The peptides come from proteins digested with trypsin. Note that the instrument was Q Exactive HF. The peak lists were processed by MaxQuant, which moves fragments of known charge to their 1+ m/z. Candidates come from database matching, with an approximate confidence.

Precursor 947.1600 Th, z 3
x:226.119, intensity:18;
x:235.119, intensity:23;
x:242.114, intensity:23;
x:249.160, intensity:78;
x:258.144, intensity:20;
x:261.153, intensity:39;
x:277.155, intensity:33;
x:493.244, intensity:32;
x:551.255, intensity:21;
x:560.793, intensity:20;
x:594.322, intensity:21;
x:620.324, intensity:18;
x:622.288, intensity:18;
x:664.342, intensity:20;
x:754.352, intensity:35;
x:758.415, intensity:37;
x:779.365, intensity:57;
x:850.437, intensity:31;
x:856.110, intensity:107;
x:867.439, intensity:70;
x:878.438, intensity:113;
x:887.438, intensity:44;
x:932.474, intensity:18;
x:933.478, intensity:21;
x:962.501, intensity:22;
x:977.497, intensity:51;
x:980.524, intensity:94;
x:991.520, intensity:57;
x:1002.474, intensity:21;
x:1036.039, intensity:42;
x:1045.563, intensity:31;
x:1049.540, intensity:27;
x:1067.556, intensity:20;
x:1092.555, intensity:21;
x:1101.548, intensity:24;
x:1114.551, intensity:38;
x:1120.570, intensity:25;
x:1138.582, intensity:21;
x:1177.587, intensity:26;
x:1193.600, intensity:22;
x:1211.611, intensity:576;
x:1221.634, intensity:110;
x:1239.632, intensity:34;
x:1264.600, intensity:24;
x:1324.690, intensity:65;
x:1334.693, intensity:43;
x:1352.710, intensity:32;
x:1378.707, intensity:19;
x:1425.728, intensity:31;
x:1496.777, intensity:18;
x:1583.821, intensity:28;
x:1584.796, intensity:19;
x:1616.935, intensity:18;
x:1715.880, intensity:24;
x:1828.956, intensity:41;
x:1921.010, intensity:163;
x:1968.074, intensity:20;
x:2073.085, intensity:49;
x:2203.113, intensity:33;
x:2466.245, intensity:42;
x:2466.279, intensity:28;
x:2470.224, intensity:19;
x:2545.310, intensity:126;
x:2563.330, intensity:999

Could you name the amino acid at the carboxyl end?
That is lysine (K).

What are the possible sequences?
YLPPATQVC(cam)LISATLPHEILEMTNK - almost certain, 99%

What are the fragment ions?
261.153 -> y2, 493.244 -> y4, 622.288 -> y5, 977.497 -> y8, 1114.551 -> y9, 1211.611 -> y10, 1324.690 -> y11, 1425.728 -> y12, 1496.777 -> y13, 1583.821 -> y14, 2466.279 -> y22, 2563.330 -> y23, 277.155 -> b2, 1239.632 -> b22++, 1193.600 -> y10-H2O, 2545.310 -> y23-H2O, 249.160 -> a2, 235.119 -> internal PH, 594.322 -> internal PPATQV

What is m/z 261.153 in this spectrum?
That's y2 at m/z 261.153, in other words the last 2 residues (NK), charge 1+.